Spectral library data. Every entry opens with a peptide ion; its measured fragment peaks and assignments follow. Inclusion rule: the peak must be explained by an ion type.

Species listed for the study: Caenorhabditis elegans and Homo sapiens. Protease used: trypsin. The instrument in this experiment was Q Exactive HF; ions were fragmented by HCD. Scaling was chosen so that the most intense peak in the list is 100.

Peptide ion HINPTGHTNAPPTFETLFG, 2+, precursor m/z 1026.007
187.14	8	int(TL-CO)
212.10	6	int(NP)
215.14	8	int(TL)
223.11	20	y2+
223.16	79	a2+
228.13	5	int(IN)
251.15	65	b2+
278.15	14	int(PPT-H2O)
296.16	15	int(PPT)
347.18	52	b3-H2O+
360.16	8	int(TFE-H2O)
365.19	27	b3+
378.17	8	int(TFE)
443.23	13	int(PPTF)
475.22	6	int(PTFE)
522.25	20	b10++
563.28	6	b5+
570.78	24	b11++
572.27	28	int(PPTFE)
608.28	7	int(PTGHTN)
620.32	7	b6+
660.83	21	b13-H2O++
661.32	19	b13-NH3++
669.83	20	b13++
673.32	25	int(PPTFET)
734.36	13	b14-H2O++
743.37	12	b14++
757.38	14	b7+
799.38	6	b15-NH3++
807.89	24	b15++
840.40	10	b8-H2O+
849.41	40	b16-H2O++
858.41	27	b8+
905.95	8	b17-H2O++
972.47	20	b9+
1008.50	32	y9+
1015.51	17	a10+
1043.50	100	b10+
1140.56	11	b11+
1614.74	6	b15+
Estimated probability: 0.99